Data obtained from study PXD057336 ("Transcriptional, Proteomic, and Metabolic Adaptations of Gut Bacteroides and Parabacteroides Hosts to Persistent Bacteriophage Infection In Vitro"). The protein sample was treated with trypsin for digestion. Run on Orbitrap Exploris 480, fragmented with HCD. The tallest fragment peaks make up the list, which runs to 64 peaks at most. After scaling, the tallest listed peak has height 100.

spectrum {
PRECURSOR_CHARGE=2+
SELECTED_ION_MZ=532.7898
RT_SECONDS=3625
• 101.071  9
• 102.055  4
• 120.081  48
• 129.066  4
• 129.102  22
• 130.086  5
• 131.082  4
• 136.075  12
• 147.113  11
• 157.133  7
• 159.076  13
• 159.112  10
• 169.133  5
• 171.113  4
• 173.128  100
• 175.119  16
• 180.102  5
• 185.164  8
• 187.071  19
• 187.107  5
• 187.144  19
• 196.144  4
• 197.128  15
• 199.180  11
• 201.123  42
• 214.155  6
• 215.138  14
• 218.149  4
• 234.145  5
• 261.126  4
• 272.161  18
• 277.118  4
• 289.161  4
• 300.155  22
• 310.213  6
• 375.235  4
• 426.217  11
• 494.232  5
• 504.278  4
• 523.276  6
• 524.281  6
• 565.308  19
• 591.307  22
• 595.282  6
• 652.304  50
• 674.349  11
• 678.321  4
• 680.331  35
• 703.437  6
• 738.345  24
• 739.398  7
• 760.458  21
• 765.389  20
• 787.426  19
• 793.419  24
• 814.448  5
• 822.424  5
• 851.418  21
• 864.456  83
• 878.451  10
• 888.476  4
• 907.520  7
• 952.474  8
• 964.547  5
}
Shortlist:
* TVALDYINR 99%
Elemental formula: C47H77N13O15; Calculated mass: 1063.5662 Da; Error: -1.1 ppm; Matched intensity: 38%; Measured neutral mass: 1063.565 Da
Peak identities: 136.08 = imm Y, 173.13 = a2, 175.12 = y1, 201.12 = b2, 272.16 = b3, 289.16 = y2, 524.28 = precursor-NH3 2+, 565.31 = y4, 680.33 = y5, 793.42 = y6, 864.46 = y7
Probably mixed in: GELIGTGFDR/2 at m/z 532.77, with 187.07 = b2, 300.16 = b3, 494.23 = y4, 595.28 = y5, 652.30 = y6, 765.39 = y7